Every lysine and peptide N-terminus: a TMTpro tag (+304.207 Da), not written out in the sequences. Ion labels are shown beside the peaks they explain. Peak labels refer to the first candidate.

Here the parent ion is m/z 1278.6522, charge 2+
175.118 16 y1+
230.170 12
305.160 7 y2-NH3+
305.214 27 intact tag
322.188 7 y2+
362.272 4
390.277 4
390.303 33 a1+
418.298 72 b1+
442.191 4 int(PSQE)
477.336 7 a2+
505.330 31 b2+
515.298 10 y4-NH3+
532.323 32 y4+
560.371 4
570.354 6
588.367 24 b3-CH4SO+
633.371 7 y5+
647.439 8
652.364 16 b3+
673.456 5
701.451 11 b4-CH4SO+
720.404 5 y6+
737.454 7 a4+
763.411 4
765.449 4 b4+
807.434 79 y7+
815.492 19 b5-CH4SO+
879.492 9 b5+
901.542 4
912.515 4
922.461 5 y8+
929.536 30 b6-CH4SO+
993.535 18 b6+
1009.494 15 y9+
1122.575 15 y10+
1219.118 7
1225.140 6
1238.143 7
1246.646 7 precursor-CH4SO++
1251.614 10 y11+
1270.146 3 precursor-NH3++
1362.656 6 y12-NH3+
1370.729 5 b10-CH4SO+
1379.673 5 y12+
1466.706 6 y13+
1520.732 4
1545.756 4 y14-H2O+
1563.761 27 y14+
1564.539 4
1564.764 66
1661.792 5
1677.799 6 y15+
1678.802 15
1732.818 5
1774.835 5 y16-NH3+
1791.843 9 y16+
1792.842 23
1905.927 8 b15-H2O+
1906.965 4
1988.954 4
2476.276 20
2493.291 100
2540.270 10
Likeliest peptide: ISM[Oxidation]INNPSQEISDSSTPIFR (prob. 99%)
Modified residues: oxidation on M3
Chemical formula: C103[13C]7H179N27[15N]2O38S
Matched intensity: 65%
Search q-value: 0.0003
Neutral mass: 2555.290 Da
Order not shown by the fragments: P17-I18

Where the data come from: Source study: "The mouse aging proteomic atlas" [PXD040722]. Sample source (organism): Mus musculus. The sample was digested using trypsin. MS used: Orbitrap Fusion Lumos.